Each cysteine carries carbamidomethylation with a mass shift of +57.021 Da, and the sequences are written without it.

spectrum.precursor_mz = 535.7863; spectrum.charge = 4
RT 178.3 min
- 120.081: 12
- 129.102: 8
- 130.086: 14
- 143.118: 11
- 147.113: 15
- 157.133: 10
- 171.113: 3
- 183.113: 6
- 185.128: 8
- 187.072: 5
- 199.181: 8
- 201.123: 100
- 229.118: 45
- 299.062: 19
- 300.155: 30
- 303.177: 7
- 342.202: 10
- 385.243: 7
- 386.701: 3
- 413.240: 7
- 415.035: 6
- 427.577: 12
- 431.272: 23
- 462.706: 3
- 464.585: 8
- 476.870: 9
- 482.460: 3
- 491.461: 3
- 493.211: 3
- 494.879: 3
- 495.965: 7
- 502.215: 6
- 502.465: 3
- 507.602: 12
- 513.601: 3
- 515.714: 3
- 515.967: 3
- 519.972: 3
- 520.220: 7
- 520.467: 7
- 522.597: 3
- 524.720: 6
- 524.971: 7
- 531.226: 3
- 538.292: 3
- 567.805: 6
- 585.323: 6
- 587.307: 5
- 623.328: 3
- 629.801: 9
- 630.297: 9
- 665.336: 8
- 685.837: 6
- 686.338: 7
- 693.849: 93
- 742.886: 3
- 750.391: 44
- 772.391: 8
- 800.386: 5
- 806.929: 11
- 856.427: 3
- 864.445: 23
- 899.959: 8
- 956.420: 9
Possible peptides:
- DLLADLIGCQRLPEDQRK (99%)
Molecular formula: C90H154N28O30S; Theoretical neutral mass: 2139.1106 Da; Cleavages seen: 11 of 17; Protein: Serine/threonine-protein kinase PRP4 homolog (PRP4K, Q13523); Protein's organism: Homo sapiens; Precursor neutral mass: 2139.116 Da
Fragment matches: y1-18 at 129.102, y1-17 at 130.086, internal IG-28 at 143.118, y1 at 147.113, internal LA-28 at 157.133, internal IG at 171.113, internal LA at 185.128, internal AD at 187.072, a2 at 201.123, b2 at 229.118, internal LAD at 300.155, b3 at 342.202, a4 at 385.243, y6^2 at 386.701, b4 at 413.240, y3 at 431.272, y13^3 at 538.292, y9^2 at 585.323, y10^2 at 665.336, y11^2 at 693.849, y12^2 at 750.391, y6 at 772.391, y13^2 at 806.929, y14^2 at 864.445, y15^2 at 899.959

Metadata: Sampled organism(s): Homo sapiens. Experimental condition: material: colorectal tissue, microdissected cells (FFPE); clinical group: cancer. Cleavage enzyme: trypsin. Which fragmentation method? HCD.